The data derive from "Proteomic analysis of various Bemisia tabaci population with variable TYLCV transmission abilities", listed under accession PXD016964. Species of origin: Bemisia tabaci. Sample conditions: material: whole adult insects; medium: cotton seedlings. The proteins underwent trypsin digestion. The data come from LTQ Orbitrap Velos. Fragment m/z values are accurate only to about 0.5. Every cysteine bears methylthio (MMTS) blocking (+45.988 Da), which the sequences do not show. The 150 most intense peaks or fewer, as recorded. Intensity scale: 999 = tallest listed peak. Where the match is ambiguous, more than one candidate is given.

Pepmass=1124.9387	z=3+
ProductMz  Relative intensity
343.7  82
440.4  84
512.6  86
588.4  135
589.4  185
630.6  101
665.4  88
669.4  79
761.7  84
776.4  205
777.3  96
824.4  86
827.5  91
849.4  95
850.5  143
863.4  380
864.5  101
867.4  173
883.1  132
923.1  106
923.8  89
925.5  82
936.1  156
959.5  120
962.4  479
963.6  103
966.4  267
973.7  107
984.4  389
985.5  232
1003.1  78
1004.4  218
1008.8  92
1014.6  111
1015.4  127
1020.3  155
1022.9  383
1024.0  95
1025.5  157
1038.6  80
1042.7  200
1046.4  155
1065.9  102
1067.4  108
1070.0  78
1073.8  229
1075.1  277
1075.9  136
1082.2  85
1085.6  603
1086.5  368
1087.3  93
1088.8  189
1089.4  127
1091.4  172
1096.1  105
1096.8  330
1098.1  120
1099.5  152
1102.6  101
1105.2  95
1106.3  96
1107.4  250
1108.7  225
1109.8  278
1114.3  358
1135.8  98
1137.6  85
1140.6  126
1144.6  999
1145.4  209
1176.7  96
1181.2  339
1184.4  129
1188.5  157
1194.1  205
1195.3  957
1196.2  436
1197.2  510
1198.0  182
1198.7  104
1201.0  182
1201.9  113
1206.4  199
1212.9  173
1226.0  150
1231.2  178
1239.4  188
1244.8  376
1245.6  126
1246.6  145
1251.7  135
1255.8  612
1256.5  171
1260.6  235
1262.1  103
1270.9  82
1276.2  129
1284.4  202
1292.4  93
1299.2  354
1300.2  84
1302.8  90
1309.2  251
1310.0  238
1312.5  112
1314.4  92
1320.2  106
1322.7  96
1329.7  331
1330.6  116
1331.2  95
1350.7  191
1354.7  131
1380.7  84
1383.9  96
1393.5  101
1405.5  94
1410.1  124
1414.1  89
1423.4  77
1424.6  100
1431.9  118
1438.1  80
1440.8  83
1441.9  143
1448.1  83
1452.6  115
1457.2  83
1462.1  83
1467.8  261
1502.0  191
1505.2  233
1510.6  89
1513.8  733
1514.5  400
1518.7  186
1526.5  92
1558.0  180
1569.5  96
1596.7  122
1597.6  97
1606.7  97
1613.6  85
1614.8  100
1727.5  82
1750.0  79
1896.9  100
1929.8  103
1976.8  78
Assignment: NIVIATGSEVTPFPGIEVNEETIVSSTGALSLK, 90%
Mods: none; Formula: C149H246N36O52; Intensity explained: 38%; Bonds covered: 17 of 32; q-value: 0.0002; Protein: Dihydrolipoyl dehydrogenase (BEMITA_LOCUS11262, A0A7S5HGS6); Location: 176-208; Organism: Bemisia tabaci; Neutral mass: 3371.794 Da; Stretches of unproven order: N1-A5, T6-G7, P14-I16, V18-E21, T22-I23, S26-T27, G28-A29, S31-K33
Peak annotations:
588.4,y6
669.4,b7
776.4,y8
777.3,y8 isotope
824.4,y16^2
863.4,y9
864.5,y9 isotope
867.4,b9-H2O
962.4,y10
963.6,y10 isotope
966.4,b10-H2O
984.4,b10
985.5,b10 isotope
1022.9,y20^2
1085.6,b11
1086.5,b11 isotope
1096.1,y21^2
1144.6,y22^2
1176.7,y12
1195.3,y23^2
1197.2,b23-H2O^2
1244.8,y24^2
1255.8,b24^2
1299.2,b25^2
1309.2,y25^2
1312.5,b13-NH3
1329.7,b13
1330.6,b13 isotope
1423.4,y28-NH3^2
1431.9,y28^2
1457.2,b29^2
1513.8,b30^2
1596.7,b16
1597.6,b16 isotope